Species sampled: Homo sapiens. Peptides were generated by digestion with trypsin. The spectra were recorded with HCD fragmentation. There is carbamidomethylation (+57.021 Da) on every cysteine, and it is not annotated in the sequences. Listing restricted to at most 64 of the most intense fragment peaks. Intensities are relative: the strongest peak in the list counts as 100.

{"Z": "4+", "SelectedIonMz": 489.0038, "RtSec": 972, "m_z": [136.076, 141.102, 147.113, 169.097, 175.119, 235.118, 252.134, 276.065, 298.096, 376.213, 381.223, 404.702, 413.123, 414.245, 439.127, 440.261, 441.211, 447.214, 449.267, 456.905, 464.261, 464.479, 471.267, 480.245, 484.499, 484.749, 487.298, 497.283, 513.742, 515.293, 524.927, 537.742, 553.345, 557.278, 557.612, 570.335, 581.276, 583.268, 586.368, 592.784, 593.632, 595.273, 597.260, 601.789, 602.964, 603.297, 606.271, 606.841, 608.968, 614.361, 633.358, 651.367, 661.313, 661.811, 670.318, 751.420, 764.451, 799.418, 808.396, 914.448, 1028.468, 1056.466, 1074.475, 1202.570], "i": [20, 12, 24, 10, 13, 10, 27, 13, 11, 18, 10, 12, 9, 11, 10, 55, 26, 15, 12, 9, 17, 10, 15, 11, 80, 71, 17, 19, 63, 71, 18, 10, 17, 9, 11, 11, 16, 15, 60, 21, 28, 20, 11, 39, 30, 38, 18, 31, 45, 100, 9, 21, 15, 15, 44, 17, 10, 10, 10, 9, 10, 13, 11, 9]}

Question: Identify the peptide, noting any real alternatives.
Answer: RVGTTVHCDYLNRPHK [99%]

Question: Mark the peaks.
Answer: 136.076 = Y immonium | 147.113 = y(1) | 235.118 = int(PH) | 276.065 = int(CD) | 298.096 = int(HC) | 376.213 = b(7)^2+ | 381.223 = y(3) | 413.123 = int(HCD) | 414.245 = b(4) | 439.127 = int(CDY) | 447.214 = y(10)^3+ | 464.261 = y(7)^2+ | 484.499 = precursor-18^4+ | 484.749 = precursor-17^4+ | 487.298 = a(5) | 497.283 = b(5)-18 | 513.742 = b(9)^2+ | 515.293 = b(5) | 524.927 = b(13)^3+ | 557.278 = b(14)^3+ | 557.612 = b(14)^3+ M+1 | 586.368 = a(6) | 592.784 = y(9)-18^2+ | 595.273 = b(10)^2+ | 601.789 = y(9)^2+ | 602.964 = b(15)^3+ | 603.297 = b(15)^3+ M+1 | 614.361 = b(6) | 651.367 = y(5) | 661.313 = y(10)-18^2+ | 661.811 = y(10)-17^2+ | 670.318 = y(10)^2+ | 751.420 = b(7) | 764.451 = y(6) | 1202.570 = y(9)

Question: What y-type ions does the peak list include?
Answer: y1, y3, y5, y6, y7, y9 and y10.

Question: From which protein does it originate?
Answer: Transcription initiation factor TFIID subunit 1 (TAF1, P21675), residues 1378 to 1393.

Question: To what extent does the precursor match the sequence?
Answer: The expected m/z is 489.0023, making the error +3.2 ppm.

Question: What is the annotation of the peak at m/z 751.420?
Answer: That peak, m/z 751.420, is b(7): the first 7 residues (RVGTTVH), charge 1+.